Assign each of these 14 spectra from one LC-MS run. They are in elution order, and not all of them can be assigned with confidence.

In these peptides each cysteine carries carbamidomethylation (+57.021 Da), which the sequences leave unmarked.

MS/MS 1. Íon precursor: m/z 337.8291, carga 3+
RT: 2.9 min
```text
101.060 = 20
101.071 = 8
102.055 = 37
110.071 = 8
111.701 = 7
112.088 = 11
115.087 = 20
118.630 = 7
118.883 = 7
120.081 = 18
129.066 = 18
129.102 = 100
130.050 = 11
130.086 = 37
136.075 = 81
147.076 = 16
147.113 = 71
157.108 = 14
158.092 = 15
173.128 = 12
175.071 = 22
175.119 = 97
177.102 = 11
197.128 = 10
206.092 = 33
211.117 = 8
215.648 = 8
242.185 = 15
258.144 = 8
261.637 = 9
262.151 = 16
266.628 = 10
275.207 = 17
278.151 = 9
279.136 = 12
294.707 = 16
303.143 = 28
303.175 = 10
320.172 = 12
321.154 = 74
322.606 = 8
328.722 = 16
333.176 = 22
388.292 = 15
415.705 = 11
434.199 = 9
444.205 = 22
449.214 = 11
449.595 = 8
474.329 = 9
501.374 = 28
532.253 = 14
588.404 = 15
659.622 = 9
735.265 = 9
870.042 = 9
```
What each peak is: none
Proposed peptide: no reliable match

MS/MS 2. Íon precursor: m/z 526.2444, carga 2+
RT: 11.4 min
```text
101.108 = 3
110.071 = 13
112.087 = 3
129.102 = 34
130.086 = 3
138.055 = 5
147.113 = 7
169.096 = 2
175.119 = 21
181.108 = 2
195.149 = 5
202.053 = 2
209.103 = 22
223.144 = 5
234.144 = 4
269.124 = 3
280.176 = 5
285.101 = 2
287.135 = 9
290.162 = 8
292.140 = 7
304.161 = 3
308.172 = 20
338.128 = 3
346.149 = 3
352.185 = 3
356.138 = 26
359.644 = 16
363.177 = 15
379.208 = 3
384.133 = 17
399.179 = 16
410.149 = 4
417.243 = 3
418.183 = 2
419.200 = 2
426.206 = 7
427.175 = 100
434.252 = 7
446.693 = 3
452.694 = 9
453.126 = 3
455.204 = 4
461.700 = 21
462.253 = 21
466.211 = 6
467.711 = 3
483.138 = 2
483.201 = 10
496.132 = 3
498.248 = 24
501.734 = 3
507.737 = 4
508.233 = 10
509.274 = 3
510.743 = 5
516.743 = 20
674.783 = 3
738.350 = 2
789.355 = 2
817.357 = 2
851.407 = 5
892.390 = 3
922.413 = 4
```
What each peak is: none
Proposed peptide: unknown

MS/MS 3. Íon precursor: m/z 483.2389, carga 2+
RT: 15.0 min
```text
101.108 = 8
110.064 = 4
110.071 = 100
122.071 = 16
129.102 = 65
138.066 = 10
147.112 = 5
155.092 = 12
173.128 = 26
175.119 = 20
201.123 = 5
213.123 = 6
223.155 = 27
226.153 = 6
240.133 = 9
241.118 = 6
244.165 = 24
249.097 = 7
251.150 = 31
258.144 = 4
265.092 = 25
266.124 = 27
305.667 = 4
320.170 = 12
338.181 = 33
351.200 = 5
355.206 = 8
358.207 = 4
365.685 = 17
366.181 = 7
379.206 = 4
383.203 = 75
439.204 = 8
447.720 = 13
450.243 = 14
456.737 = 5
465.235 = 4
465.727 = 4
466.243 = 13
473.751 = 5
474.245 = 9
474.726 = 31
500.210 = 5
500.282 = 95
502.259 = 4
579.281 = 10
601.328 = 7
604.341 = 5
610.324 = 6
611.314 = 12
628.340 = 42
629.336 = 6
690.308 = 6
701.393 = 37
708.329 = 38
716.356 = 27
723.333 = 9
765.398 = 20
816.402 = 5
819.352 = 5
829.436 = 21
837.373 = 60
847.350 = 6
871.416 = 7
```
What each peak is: 450.24 = y4, 579.28 = y5, 708.33 = y6, 837.37 = y7, 258.14 = b2, 690.31 = y6-H2O, 819.35 = y7-H2O, 240.13 = b2-H2O, 241.12 = b2-NH3, 101.11 = a1, 474.73 = precursor-NH3²⁺
Proposed peptide: KEEEGFRA
Confidence in the match: 90%
Calculated mass: 964.4614 Da
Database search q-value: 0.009
Order not fixed by the main ion series: G5-A8
Probably mixed in: SLHQPVER (2+), giving 175.12 = y1, 201.12 = b2, 338.18 = b3, 466.24 = b4, 500.28 = y4, 628.34 = y5, 765.40 = y6

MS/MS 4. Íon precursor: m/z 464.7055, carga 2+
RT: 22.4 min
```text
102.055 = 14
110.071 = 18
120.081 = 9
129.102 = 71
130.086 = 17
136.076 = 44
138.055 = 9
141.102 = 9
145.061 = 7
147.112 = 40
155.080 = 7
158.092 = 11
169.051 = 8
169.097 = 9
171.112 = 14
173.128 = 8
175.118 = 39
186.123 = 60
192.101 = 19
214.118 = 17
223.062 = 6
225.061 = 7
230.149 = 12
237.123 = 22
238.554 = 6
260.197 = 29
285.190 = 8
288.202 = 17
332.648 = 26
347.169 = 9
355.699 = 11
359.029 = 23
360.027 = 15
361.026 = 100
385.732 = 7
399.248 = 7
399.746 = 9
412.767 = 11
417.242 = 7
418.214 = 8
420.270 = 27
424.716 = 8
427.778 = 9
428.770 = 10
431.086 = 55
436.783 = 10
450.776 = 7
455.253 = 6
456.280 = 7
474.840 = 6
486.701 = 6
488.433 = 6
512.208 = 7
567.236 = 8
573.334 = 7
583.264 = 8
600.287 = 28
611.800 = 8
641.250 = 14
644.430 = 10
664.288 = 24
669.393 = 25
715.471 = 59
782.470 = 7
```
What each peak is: none
Proposed peptide: not identified

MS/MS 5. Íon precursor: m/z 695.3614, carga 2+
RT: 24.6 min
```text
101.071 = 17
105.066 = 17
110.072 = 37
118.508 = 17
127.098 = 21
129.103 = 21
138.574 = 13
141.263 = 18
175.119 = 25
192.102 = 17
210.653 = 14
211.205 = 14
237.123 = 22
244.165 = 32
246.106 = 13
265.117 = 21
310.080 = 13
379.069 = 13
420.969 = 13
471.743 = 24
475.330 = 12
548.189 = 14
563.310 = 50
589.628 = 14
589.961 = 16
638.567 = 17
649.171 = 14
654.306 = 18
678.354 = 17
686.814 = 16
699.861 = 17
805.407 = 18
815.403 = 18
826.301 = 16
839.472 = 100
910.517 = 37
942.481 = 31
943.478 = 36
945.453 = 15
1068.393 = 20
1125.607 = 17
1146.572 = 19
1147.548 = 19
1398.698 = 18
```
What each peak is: 244.17 = y2, 839.47 = y8, 910.52 = y9, 1125.61 = y11, 563.31 = y11²⁺, 265.12 = b2, 1146.57 = b11, 129.10 = y1-H2O, 237.12 = a2, 101.07 = imm. Q
Proposed peptide: YTSQAPSRPSAPK
Confidence in the match: 55%

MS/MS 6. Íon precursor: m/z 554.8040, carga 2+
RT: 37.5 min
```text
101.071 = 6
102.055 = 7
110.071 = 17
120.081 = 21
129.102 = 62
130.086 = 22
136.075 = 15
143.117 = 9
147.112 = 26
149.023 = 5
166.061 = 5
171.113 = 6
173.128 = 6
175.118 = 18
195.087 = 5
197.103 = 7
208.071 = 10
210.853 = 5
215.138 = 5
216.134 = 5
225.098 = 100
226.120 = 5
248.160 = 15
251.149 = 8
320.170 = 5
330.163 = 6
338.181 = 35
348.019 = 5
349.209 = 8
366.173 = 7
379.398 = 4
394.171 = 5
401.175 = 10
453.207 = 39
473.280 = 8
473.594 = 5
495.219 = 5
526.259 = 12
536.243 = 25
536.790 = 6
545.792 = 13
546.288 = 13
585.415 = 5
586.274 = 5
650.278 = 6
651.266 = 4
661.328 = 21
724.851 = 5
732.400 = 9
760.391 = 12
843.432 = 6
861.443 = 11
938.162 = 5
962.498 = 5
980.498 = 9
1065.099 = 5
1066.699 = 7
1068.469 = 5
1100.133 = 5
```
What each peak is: 147.11 = y1, 248.16 = y2, 349.21 = y3, 401.18 = b3, 661.33 = b5, 760.39 = b6, 861.44 = b7, 962.50 = b8, 129.10 = y1-H2O, 130.09 = y1-NH3, 843.43 = b7-H2O, 732.40 = a6, 545.79 = precursor-H2O²⁺, 546.29 = precursor-NH3²⁺, 102.06 = imm. E, 120.08 = imm. F
Proposed peptide: REDIFVTTK
Confidence in the match: 75%

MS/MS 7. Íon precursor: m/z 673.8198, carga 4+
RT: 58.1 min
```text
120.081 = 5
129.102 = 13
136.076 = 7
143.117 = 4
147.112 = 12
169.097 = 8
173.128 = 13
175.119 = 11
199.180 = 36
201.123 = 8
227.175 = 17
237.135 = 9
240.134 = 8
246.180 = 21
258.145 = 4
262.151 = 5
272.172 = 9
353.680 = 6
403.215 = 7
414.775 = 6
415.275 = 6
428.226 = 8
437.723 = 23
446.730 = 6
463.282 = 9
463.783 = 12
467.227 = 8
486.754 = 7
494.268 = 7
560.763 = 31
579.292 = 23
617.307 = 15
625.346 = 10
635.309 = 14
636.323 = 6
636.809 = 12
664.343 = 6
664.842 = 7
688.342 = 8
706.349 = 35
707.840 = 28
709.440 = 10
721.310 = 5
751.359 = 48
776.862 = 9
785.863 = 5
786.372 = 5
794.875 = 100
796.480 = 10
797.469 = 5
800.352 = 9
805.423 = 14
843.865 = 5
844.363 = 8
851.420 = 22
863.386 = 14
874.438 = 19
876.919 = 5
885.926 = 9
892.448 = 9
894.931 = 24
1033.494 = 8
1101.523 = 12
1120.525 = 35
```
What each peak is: none
Proposed peptide: unassigned

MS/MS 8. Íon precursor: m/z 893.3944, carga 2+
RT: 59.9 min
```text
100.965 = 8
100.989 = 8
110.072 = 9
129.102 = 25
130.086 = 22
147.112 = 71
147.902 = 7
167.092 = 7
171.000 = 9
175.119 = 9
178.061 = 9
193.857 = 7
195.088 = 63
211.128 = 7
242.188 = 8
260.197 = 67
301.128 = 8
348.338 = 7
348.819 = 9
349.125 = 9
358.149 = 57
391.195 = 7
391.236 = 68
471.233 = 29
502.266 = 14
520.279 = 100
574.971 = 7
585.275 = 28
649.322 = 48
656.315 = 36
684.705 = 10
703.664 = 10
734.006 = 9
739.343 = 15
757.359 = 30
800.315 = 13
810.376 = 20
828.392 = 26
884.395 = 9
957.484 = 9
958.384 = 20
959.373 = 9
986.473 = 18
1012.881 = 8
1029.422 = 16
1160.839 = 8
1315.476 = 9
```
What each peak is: none
Proposed peptide: unassigned

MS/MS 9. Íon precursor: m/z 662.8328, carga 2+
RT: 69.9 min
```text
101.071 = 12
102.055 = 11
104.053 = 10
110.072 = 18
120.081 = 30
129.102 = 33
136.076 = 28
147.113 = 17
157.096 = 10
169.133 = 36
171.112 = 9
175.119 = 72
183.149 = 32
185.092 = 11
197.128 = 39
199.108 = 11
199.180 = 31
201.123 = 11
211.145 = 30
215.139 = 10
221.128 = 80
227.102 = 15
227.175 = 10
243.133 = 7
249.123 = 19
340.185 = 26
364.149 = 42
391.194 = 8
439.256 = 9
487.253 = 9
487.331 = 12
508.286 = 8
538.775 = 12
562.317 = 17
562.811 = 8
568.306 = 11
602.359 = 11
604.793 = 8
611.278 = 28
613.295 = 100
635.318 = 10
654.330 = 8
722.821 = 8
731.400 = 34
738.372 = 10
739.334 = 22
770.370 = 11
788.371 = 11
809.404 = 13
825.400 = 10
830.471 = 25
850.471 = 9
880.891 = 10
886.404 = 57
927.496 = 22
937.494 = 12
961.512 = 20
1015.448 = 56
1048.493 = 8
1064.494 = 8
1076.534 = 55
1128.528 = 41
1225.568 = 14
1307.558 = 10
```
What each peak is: 175.12 = y1, 611.28 = y5, 739.33 = y6, 886.40 = y7, 1015.45 = y8, 1128.53 = y9, 613.30 = y10²⁺, 197.13 = b2, 439.26 = b4, 169.13 = a2, 183.15 = int(PL-CO), 211.15 = int(PL), 215.14 = int(LE-CO), 243.13 = int(LE), 340.19 = int(PLE), 487.25 = int(PLEF), 101.07 = imm. Q, 102.06 = imm. E, 120.08 = imm. F, 136.08 = imm. Y
Proposed peptide: VPLEFQSYADR
Confidence in the match: 95%
Calculated mass: 1323.6459 Da
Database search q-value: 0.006
Order not fixed by the main ion series: S7-D10

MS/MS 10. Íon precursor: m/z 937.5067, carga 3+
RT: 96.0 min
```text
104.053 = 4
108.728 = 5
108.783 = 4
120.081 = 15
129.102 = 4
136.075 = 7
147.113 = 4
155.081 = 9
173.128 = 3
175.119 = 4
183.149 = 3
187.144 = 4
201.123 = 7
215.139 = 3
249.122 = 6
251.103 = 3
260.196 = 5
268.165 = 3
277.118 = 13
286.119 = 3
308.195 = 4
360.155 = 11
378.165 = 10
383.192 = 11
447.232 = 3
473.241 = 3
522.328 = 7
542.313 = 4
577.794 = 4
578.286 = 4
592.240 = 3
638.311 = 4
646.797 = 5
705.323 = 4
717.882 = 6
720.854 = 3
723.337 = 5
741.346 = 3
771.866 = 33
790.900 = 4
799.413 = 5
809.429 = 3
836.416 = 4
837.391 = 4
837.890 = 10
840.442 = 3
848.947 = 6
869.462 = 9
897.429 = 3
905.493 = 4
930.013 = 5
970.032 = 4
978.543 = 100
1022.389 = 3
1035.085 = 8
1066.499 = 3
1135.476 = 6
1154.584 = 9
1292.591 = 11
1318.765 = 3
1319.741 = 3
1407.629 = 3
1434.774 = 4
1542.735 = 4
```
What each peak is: none
Proposed peptide: not identified

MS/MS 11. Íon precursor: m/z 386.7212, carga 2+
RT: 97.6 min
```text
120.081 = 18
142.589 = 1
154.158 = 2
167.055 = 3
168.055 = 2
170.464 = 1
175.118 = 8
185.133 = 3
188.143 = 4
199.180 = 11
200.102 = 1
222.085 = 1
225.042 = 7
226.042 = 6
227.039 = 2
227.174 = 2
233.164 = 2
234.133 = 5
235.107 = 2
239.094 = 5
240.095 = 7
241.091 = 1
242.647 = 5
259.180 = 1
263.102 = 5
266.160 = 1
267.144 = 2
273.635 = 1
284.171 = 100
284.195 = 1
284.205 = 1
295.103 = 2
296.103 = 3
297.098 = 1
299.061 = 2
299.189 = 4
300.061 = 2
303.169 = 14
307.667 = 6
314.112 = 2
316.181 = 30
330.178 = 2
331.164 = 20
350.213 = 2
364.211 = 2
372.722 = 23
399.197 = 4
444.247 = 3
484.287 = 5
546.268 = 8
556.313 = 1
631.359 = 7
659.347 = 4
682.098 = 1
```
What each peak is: none
Proposed peptide: no reliable match

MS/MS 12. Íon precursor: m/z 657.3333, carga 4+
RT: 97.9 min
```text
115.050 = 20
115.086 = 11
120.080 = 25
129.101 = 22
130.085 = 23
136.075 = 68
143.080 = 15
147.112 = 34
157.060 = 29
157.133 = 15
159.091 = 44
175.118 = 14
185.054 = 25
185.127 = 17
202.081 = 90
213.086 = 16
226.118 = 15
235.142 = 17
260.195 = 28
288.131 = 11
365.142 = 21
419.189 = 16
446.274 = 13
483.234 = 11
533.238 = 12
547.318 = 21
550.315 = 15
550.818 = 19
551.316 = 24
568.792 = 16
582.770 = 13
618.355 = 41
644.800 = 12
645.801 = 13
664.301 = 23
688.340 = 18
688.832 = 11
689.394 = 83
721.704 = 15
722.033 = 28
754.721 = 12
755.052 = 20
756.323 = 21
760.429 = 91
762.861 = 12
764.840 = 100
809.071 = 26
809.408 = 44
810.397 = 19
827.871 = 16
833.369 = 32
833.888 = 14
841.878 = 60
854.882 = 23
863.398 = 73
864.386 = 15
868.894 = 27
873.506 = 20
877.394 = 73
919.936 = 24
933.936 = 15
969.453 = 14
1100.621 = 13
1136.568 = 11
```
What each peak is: none
Proposed peptide: no confident match

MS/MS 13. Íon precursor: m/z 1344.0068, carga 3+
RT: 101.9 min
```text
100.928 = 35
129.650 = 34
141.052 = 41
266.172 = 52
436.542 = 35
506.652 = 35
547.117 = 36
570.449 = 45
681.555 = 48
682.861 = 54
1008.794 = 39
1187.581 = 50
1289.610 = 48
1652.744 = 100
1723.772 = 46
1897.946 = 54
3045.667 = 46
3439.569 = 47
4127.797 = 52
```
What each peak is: none
Proposed peptide: none found

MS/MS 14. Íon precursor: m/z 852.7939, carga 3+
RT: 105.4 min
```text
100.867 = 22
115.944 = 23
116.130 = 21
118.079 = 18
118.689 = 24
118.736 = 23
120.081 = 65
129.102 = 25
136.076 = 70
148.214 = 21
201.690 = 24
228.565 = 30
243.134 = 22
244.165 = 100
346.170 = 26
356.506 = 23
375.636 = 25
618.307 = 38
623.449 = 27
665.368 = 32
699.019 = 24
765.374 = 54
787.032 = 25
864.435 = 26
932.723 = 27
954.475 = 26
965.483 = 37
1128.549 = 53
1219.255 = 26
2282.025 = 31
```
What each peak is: 244.17 = y2, 618.31 = y6, 765.37 = y7, 864.44 = y8, 965.48 = y9, 1128.55 = y10, 129.10 = y1-H2O, 243.13 = int(EI), 120.08 = imm. F, 136.08 = imm. Y
Proposed peptide: GTGLGAEIIGTFVLVYTVFSATDPK
Confidence in the match: 90%
Calculated mass: 2555.3523 Da
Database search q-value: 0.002
Order not fixed by the main ion series: G1-V15, S20-D23, P24-K25

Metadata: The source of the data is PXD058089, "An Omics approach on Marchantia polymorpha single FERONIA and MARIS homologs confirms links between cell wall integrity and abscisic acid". Organism: Marchantia polymorpha. The sample: run type: fraction series; material: thallus with rhizoids; pooled conditions: Tak-1, Tak-2, Mpfer-1, Mpmri-1; extract: strong cation exchange fractionation; fraction: SCX fraction 8. The protein sample was treated with trypsin for digestion. Fragmentation was carried out by HCD, with Q Exactive Plus as the instrument.